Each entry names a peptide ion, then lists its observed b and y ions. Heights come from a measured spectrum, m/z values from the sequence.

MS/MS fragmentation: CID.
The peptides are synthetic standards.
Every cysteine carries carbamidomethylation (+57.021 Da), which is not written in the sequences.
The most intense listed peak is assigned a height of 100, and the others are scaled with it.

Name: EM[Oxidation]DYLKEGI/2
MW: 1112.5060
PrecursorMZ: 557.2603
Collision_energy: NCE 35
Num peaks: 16
189.123 5 y(2)
277.085 4 b(2)
280.176 3 y(5)²⁺
318.166 8 y(3)
392.112 2 b(3)
398.681 4 b(6)²⁺
446.261 100 y(4)
463.202 4 b(7)²⁺
491.713 20 b(8)²⁺
492.739 16 y(8)²⁺
668.260 7 b(5)
722.408 11 y(6)
796.355 3 b(6)
837.435 22 y(7)
925.397 3 b(7)
982.419 4 b(8)

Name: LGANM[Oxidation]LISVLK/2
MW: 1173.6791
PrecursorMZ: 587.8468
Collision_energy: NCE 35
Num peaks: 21
171.113 2 b(2)
242.150 7 b(3)
260.197 17 y(2)
356.193 4 b(4)
359.265 10 y(3)
410.254 2 y(7)²⁺
446.297 100 y(4)
467.276 12 y(8)²⁺
503.228 29 b(5)
531.305 16 y(10)²⁺
559.381 40 y(5)
616.312 10 b(6)
672.465 36 y(6)
729.396 17 b(7)
816.428 2 b(8)
819.501 21 y(7)
915.497 10 b(9)
933.544 23 y(8)
1004.581 8 y(9)
1028.581 8 b(10)
1061.602 15 y(10)

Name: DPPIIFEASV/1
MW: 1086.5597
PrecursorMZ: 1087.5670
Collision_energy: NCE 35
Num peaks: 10
423.224 2 b(4)
536.308 9 b(5)
552.266 1 y(5)
665.350 4 y(6)
683.376 15 b(6)
812.419 34 b(7)
875.487 7 y(8)
883.456 100 b(8)
970.488 87 b(9)
972.540 6 y(9)

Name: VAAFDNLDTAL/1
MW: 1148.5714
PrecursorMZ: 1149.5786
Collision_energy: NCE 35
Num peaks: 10
504.245 1 b(5)
618.288 3 b(6)
646.341 3 y(6)
731.372 9 b(7)
761.368 2 y(7)
846.399 20 b(8)
908.436 5 y(8)
947.447 30 b(9)
979.473 6 y(9)
1018.484 100 b(10)

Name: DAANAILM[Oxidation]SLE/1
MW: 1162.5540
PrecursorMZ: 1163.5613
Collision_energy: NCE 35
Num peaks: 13
443.188 6 b(5)
495.212 3 y(4)
556.273 7 b(6)
608.296 19 y(5)
669.357 13 b(7)
721.380 10 y(6)
792.417 3 y(7)
816.392 43 b(8)
903.424 37 b(9)
906.460 7 y(8)
977.497 9 y(9)
1016.508 100 b(10)
1048.534 6 y(10)

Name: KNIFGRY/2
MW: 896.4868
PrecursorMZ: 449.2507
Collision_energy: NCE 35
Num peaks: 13
182.081 6 y(1)
243.145 4 b(2)
328.182 2 y(5)²⁺
338.182 7 y(2)
356.229 8 b(3)
358.714 6 b(6)²⁺
385.203 1 y(6)²⁺
395.204 16 y(3)
503.298 3 b(4)
542.272 41 y(4)
655.356 39 y(5)
716.420 4 b(6)
769.399 100 y(6)

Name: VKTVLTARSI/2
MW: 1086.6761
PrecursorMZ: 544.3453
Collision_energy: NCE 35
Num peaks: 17
219.134 2 y(2)
228.171 13 b(2)
329.218 6 b(3)
357.231 22 b(7)²⁺
375.235 2 y(3)
428.287 17 b(4)
430.764 3 y(8)²⁺
435.282 4 b(8)²⁺
446.272 7 y(4)
478.798 24 b(9)²⁺
494.811 17 y(9)²⁺
642.419 4 b(6)
660.404 100 y(6)
713.456 2 b(7)
759.472 15 y(7)
860.520 55 y(8)
956.589 3 b(9)

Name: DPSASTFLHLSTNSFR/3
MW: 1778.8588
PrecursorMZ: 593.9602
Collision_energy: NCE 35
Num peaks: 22
213.087 5 b(2)
300.119 4 b(3)
371.156 4 b(4)
458.188 3 b(5)
478.727 7 b(9)²⁺
481.246 6 y(8)²⁺
523.262 6 y(4)
535.269 4 b(10)²⁺
537.788 5 y(9)²⁺
559.236 2 b(6)
578.785 4 b(11)²⁺
611.322 12 y(10)²⁺
624.310 5 y(5)
661.846 12 y(11)²⁺
705.362 100 y(12)²⁺
711.342 12 y(6)
740.881 47 y(13)²⁺
784.397 79 y(14)²⁺
819.388 2 b(8)
824.426 8 y(7)
832.923 2 y(15)²⁺
961.485 3 y(8)

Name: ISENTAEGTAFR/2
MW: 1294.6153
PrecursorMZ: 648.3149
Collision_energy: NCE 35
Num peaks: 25
201.123 6 b(2)
322.187 17 y(2)
330.166 3 b(3)
340.672 3 y(6)²⁺
393.224 32 y(3)
426.714 3 y(8)²⁺
444.209 12 b(4)
483.736 6 y(9)²⁺
494.272 17 y(4)
545.257 20 b(5)
548.257 23 y(10)²⁺
551.294 100 y(5)
591.773 25 y(11)²⁺
616.294 41 b(6)
680.336 90 y(6)
745.336 20 b(7)
751.373 97 y(7)
802.358 7 b(8)
852.421 38 y(8)
903.405 7 b(9)
966.464 41 y(9)
974.443 6 b(10)
1095.506 25 y(10)
1121.511 7 b(11)
1182.539 13 y(11)

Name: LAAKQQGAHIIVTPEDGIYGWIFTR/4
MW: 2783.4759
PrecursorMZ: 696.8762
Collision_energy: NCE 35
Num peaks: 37
276.167 7 y(2)
361.703 1 y(5)²⁺
423.235 20 y(3)
471.745 22 y(7)²⁺
509.793 1 b(10)²⁺
519.963 3 b(15)³⁺
528.287 2 y(8)²⁺
536.319 17 y(4)
558.305 2 b(16)³⁺
566.335 2 b(11)²⁺
577.313 6 b(17)³⁺
615.007 36 b(18)³⁺
615.870 20 b(12)²⁺
640.378 2 b(6)
666.393 16 b(13)²⁺
669.362 31 b(19)³⁺
678.833 8 y(11)²⁺
688.369 11 b(20)³⁺
722.398 18 y(5)
727.359 1 y(12)²⁺
750.395 25 b(21)³⁺
758.395 2 y(20)³⁺
768.436 1 b(8)
779.420 48 y(6)
788.090 30 b(22)³⁺
801.081 2 y(21)³⁺
836.954 36 b(16)²⁺
865.465 100 b(17)²⁺
867.459 3 y(23)³⁺
870.795 22 b(24)³⁺
891.138 1 y(24)³⁺
922.007 79 b(18)²⁺
942.483 39 y(7)
1003.539 4 b(19)²⁺
1032.050 19 b(20)²⁺
1125.089 6 b(21)²⁺
1181.631 2 b(22)²⁺

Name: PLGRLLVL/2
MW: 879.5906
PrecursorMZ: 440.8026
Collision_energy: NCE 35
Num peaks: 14
132.102 3 y(1)
211.144 8 b(2)
231.170 12 y(2)
269.179 4 b(5)²⁺
325.721 53 b(6)²⁺
375.255 100 b(7)²⁺
392.276 4 y(7)²⁺
424.267 6 b(4)
457.338 1 y(4)
537.351 3 b(5)
650.435 32 b(6)
670.461 48 y(6)
749.503 36 b(7)
783.545 8 y(7)